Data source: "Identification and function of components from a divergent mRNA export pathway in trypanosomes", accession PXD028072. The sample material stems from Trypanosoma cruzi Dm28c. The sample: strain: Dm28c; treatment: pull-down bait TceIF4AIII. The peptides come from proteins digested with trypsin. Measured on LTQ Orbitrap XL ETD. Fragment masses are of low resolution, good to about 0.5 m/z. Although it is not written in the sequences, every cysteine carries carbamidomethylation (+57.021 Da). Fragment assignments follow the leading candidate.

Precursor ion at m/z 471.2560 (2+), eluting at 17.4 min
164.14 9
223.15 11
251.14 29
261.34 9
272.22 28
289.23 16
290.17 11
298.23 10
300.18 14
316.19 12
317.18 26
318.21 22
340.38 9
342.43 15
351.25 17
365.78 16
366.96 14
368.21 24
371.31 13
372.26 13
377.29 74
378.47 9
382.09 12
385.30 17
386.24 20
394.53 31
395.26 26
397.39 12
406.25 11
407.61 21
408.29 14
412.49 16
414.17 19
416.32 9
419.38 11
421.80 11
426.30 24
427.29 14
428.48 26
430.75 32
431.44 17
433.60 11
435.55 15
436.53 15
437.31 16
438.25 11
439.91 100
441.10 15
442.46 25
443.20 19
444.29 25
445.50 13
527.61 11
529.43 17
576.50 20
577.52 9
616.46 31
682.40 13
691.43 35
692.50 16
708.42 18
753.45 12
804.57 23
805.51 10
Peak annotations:
* 576.50 = y5
* 691.43 = y6 +D
* 804.57 = y7 +L
* 251.14 = b2 +HL
* 708.42 = b6
* 223.15 = a2
* 577.52 = y5+i
* 692.50 = y6+i
* 805.51 = y7+i
Match: HLDQTLSK
P(correct): 95%
Monoisotopic mass: 940.4978 Da; Mass error: -0.4 ppm; Backbone bonds with an ion: 4 of 7; Source protein: Uncharacterized protein (TCDM_05355, V5BJ36); Order not shown by the fragments: Q4-L6, S7-K8